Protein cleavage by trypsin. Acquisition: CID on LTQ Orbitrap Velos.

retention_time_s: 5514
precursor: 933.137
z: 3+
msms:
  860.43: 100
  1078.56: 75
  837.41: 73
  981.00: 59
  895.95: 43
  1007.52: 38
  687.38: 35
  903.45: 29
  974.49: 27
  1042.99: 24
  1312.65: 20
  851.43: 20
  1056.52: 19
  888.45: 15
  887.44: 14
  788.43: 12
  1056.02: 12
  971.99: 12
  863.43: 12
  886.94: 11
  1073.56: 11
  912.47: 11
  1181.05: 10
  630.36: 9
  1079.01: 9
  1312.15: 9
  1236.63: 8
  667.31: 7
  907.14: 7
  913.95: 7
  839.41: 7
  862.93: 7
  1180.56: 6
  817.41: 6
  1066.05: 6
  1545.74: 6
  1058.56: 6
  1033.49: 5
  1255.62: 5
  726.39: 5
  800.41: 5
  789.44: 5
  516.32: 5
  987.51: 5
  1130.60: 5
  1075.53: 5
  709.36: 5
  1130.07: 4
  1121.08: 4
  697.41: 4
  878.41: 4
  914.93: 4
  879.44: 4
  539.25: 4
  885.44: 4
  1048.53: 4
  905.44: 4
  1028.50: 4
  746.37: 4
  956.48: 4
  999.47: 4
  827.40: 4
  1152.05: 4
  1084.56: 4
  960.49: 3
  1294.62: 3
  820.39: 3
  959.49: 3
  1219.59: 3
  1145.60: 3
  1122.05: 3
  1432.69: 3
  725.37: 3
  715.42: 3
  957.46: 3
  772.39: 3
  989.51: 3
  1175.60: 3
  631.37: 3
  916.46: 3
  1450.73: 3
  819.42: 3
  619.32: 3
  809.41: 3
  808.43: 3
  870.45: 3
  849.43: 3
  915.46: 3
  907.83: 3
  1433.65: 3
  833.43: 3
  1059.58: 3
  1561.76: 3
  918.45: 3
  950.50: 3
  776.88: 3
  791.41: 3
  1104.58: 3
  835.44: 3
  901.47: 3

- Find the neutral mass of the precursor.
  2796.389 Da, found by subtracting 1.00728 from the m/z and multiplying the difference by 3.

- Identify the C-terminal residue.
  Arginine, written R.

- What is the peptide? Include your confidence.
  FEYVQGIVAAPDGTLYVADTGNDLIR [almost certain]

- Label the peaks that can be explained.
  516.32 -> y4, 630.36 -> y5, 687.38 -> y6, 788.43 -> y7, 903.45 -> y8, 974.49 -> y9, 1073.56 -> y10, 1236.63 -> y11, 860.43 -> y16++, 895.95 -> y17++, 981.00 -> y19++, 1066.05 -> y21++, 1130.07 -> y22++, 539.25 -> b4, 667.31 -> b5, 837.41 -> b7, 1007.52 -> b9, 1078.56 -> b10, 885.44 -> y8-H2O, 956.48 -> y9-H2O, 957.46 -> y9-NH3, 1219.59 -> y11-NH3, 851.43 -> y16-H2O++, 886.94 -> y17-H2O++, 887.44 -> y17-NH3++, 971.99 -> y19-H2O++, 1121.08 -> y22-H2O++, 820.39 -> b7-NH3, 989.51 -> b9-H2O